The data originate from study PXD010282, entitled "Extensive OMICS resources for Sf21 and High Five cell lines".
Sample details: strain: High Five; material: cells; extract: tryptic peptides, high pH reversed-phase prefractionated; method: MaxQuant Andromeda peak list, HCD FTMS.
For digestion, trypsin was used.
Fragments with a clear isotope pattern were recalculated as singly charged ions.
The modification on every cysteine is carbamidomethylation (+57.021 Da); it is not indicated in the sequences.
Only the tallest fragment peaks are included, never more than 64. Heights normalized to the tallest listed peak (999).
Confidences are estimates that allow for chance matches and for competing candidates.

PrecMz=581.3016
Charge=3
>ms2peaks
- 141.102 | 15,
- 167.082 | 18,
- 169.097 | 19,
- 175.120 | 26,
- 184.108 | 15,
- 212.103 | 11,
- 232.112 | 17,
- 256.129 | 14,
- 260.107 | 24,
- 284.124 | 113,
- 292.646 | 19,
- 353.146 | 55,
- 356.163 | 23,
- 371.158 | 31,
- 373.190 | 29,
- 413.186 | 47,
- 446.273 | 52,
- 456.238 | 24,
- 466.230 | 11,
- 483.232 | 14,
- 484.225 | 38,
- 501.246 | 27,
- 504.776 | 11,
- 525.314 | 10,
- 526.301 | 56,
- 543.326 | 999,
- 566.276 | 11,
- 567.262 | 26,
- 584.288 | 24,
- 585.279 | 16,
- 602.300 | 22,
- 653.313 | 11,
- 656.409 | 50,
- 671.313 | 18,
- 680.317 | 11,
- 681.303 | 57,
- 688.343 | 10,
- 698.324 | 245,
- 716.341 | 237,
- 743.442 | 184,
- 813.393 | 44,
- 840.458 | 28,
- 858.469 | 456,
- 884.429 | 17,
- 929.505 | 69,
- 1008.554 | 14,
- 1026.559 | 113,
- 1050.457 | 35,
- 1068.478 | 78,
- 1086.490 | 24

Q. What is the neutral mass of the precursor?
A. The calculation (m/z − 1.00728) × 3 returns 1740.883 Da.

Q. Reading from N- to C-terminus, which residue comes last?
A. It is arginine (R).

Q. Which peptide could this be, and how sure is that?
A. QMLGATNPADSLPGTIR
Confidence: 0.99

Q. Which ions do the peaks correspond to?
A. y5 = 543.326, y8 = 858.469, b7-H2O = 698.324, b7 = 716.341, y7 = 743.442, int PAD = 284.124, y10 = 1026.559, b11-H2O = 1068.478, y9 = 929.505, y5-NH3 = 526.301, y4 = 446.273, y6 = 656.409, b4-NH3 = 413.186, b8 = 813.393, b5-NH3 = 484.225, int PADS = 371.158, b3 = 373.190, y8-H2O = 840.458, b5 = 501.246, y1 = 175.120, b2 = 260.107, b11 = 1086.490, b6-H2O = 584.288, b3-NH3 = 356.163, b6 = 602.300, int PA = 169.097, b9 = 884.429, a2 = 232.112, int NP-CO = 184.108, int PA-CO = 141.102, y10-H2O = 1008.554, int PGT = 256.129, y10-H2O^2+ = 504.776, int NP = 212.103, y5-H2O = 525.314, a7 = 688.343

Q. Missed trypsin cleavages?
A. There are none.